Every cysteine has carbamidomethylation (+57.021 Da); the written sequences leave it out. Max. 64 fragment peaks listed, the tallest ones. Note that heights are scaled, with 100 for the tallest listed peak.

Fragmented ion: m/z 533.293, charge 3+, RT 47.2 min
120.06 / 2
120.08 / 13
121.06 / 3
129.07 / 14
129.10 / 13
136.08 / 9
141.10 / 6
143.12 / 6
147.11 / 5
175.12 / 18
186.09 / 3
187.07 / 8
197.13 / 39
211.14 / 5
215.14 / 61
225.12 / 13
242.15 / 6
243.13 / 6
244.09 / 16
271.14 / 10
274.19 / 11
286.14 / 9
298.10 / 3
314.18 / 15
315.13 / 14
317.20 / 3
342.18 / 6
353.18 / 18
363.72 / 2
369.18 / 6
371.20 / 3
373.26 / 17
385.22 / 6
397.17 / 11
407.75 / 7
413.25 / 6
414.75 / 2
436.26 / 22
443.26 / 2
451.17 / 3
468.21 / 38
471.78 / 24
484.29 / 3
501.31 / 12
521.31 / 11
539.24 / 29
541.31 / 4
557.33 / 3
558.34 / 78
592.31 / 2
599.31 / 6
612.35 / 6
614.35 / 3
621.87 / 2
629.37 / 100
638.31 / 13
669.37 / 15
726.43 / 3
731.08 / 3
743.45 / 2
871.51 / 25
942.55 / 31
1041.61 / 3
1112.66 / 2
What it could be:
  EIQDAVAK(+114.04)AGQVVR: almost certain, 99%
PTMs: a diglycine remnant of ubiquitin on K8 | Elemental formula: C67H116N22O23 | Calculated mass: 1596.8584 Da | Bond coverage: 12 of 13 | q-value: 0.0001 | Observed mass: 1596.857 Da
Peak annotations: 175.12 [y1], 274.19 [y2], 373.26 [y3], 501.31 [y4], 558.34 [y5], 629.37 [y6], 871.51 [y7], 436.26 [y7++], 942.55 [y8], 471.78 [y8++], 1041.61 [y9], 521.31 [y9++], 1112.66 [y10], 614.35 [y11++], 243.13 [b2], 484.29 [y4-NH3], 541.31 [y5-NH3], 612.35 [y6-NH3], 669.37 [y12-H2O++], 225.12 [b2-H2O], 353.18 [b3-H2O], 468.21 [b4-H2O], 539.24 [b5-H2O], 638.31 [b6-H2O], 215.14 [a2], 129.07 [internal AG], 186.09 [internal GQ], 187.07 [internal DA], 242.15 [internal IQ], 244.09 [internal QD], 286.14 [internal DAV], 314.18 [internal AK(+114.04)], 315.13 [internal QDA], 385.22 [internal AK(+114.04)A], 413.25 [internal VAK(+114.04)]

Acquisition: Sample from Mus musculus. Sample conditions: material: macrophages; treatment: lipopolysaccharide; extract: K-ε-GG ubiquitin remnant peptide enrichment. Protease used: trypsin. Fragmentation: HCD; instrument: Q Exactive.